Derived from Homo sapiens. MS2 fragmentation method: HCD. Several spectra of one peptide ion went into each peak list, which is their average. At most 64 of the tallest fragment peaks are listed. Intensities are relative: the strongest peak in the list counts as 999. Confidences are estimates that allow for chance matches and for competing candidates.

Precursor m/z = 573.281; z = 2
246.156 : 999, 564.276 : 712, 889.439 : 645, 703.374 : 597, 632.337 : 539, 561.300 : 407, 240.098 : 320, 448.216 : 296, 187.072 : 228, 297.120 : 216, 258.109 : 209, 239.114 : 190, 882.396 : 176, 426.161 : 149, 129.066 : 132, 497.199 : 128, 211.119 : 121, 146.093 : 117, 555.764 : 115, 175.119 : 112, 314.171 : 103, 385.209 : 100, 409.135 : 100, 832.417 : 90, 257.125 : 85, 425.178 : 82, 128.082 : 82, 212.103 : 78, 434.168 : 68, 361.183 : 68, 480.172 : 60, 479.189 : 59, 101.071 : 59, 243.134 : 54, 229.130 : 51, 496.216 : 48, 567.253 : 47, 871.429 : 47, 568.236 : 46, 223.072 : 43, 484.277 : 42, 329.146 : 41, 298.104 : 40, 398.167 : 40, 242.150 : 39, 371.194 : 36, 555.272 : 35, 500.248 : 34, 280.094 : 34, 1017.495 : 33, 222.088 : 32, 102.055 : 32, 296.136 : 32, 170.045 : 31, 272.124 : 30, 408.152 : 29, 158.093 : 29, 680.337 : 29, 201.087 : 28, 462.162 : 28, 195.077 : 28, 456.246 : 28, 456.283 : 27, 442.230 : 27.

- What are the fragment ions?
  175.119 (y(1)), 246.156 (y(2)), 361.183 (y(3)), 448.216 (y(4)), 561.300 (y(5)), 632.337 (y(6)), 703.374 (y(7)), 832.417 (y(8)), 889.439 (y(9)), 1017.495 (y(10)), 257.125 (b(2)), 158.093 (y(1)-NH3), 871.429 (y(9)-H2O), 500.248 (y(10)-H2O 2+), 239.114 (b(2)-H2O), 240.098 (b(2)-NH3), 296.136 (b(3)-H2O), 297.120 (b(3)-NH3), 425.178 (b(4)-H2O), 426.161 (b(4)-NH3), 496.216 (b(5)-H2O), 497.199 (b(5)-NH3), 567.253 (b(6)-H2O), 568.236 (b(6)-NH3), 680.337 (b(7)-H2O), 882.396 (b(9)-H2O), 101.071 (a(1)), 229.130 (a(2)), 564.276 (parent-H2O 2+), 187.072 (internal GE), 201.087 (internal EA), 258.109 (internal GEA), 272.124 (internal EAA), 329.146 (internal GEAA), 385.209 (internal EAAL), 102.055 (imm. E)

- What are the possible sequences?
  {"QQGEAALSDAR": "confident"}

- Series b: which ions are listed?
  b2.